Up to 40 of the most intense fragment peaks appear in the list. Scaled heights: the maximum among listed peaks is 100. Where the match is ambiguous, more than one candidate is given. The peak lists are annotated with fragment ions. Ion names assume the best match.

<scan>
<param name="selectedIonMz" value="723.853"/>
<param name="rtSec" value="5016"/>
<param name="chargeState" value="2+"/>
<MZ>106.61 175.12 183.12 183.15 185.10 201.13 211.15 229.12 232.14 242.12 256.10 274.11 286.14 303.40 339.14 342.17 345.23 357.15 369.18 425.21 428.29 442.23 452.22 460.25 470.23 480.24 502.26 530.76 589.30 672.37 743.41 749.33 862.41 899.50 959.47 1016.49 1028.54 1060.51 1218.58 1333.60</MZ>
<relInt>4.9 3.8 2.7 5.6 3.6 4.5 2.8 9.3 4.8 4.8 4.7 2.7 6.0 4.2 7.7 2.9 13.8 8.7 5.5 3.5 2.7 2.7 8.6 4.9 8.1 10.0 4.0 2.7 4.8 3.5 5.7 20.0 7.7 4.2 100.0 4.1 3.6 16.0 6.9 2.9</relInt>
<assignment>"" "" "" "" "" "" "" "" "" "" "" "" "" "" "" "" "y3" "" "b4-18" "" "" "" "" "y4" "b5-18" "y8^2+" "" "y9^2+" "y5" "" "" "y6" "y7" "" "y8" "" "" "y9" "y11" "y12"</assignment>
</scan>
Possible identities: {"LDGTTPIC[Carbamidomethyl]EDIGR": "near certain"}
Theoretical neutral mass: 1445.6820 Da
Backbone bonds with an ion: 9 of 12
Protein's organism: Drosophila melanogaster
Observed mass: 1445.691 Da
Order not shown by the fragments: G3-T4, I11-R13

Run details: The sample originates from Drosophila melanogaster. For digestion, trypsin was used. Fragmentation by HCD.